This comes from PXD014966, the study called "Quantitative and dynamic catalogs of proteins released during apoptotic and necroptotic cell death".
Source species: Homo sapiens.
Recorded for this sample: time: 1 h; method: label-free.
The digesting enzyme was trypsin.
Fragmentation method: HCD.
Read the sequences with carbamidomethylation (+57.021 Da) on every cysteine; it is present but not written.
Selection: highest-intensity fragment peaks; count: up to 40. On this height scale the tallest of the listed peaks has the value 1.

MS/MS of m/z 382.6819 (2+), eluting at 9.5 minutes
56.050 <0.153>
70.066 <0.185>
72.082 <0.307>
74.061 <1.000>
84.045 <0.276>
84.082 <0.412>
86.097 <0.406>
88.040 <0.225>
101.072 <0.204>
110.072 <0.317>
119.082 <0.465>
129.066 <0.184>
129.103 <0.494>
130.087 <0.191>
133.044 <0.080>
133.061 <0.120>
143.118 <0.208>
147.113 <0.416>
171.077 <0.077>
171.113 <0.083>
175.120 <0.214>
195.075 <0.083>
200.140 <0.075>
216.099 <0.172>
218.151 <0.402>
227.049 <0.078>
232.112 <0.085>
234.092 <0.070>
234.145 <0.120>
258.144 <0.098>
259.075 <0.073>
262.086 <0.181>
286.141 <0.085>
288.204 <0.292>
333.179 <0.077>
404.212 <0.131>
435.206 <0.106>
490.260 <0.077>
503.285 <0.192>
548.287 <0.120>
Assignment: TCVADAK (confidence 90%)
Modifications: only the fixed ones
Elemental formula: C30H53N9O12S
Calculated mass: 763.3534 Da
Cleavages seen: 5 of 6
Source protein: Rho GTPase-activating protein 45 (ARHGAP45, Q92619)
Residues: 468-474
Protein's organism: Homo sapiens
Stretches of unproven order: T1-C2
Peak assignments:
* 72.082 = immonium V
* 74.061 = a1
* 84.082 = immonium K-NH3
* 88.040 = immonium D
* 129.103 = y1-H2O
* 130.087 = y1-NH3
* 133.044 = immonium C(cam)
* 147.113 = y1
* 200.140 = y2-H2O
* 218.151 = y2
* 234.092 = a2
* 262.086 = b2
* 286.141 = VAD internal
* 333.179 = y3
* 404.212 = y4
* 503.285 = y5